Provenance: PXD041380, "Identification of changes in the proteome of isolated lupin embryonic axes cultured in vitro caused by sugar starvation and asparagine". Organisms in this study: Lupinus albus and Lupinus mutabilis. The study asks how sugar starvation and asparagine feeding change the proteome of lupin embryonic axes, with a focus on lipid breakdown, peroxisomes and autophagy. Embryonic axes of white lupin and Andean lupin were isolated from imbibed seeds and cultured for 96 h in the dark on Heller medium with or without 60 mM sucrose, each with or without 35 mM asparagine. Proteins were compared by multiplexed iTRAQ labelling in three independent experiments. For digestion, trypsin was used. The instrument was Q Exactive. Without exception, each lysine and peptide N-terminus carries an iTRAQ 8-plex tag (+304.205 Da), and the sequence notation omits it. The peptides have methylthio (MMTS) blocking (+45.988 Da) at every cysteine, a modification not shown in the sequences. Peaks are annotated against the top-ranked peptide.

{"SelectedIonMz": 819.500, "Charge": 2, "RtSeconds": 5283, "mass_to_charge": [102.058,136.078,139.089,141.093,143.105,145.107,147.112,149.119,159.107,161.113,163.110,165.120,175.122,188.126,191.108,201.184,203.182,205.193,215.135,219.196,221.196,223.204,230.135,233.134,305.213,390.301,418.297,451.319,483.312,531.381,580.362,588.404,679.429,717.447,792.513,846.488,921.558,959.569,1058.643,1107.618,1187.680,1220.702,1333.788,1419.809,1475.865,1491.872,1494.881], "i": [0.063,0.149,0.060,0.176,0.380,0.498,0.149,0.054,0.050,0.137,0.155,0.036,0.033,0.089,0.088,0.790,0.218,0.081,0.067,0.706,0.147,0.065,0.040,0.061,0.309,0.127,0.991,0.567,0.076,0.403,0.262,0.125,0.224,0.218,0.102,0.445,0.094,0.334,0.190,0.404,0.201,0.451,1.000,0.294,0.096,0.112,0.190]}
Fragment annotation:
* 305.213 = tag ion
* 390.301 = a1
* 418.297 = b1
* 451.319 = y1
* 679.429 = y3
* 717.447 = b4
* 792.513 = y4
* 846.488 = b5
* 921.558 = y5
* 959.569 = b6
* 1187.680 = b8
* 1220.702 = y8
Best candidate: IEVAELN(+0.98)LK
Est. probability: 0.70
Close rivals: ILWRGQEK, 0.05
Another sequence also explains some of the peaks.
Measured neutral mass: 1636.985 Da